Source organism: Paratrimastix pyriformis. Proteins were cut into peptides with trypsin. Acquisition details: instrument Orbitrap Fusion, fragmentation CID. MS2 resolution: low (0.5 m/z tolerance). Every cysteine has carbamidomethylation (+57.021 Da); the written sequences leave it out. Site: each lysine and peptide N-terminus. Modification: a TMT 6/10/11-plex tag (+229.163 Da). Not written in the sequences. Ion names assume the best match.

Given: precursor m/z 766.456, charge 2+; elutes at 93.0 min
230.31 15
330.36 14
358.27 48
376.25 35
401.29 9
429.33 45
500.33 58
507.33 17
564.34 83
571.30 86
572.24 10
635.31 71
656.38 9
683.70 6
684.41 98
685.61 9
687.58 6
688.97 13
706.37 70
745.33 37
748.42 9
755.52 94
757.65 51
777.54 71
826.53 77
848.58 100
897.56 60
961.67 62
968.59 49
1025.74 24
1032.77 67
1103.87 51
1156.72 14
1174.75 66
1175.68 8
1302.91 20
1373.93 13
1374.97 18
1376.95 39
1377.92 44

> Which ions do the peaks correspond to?
376.25,y1 +K
507.33,y2 +M
564.34,y3 +G
635.31,y4 +A
706.37,y5 +A
777.54,y6 +A
848.58,y7 +A
961.67,y8 +L
1032.77,y9 +A
1103.87,y10 +A
1174.75,y11 +A
358.27,b1 +Q
429.33,b2 +A
500.33,b3 +A
571.30,b4 +A
684.41,b5 +L
755.52,b6 +A
826.53,b7 +A
897.56,b8 +A
968.59,b9 +A
1025.74,b10 +G
1156.72,b11 +M
330.36,a1
401.29,a2
656.38,a5
757.65,prec-H2O^2
572.24,b4 isotope
685.61,b5 isotope
1175.68,y11 isotope

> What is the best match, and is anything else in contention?
QAAALAAAAGMK (confidence 99%)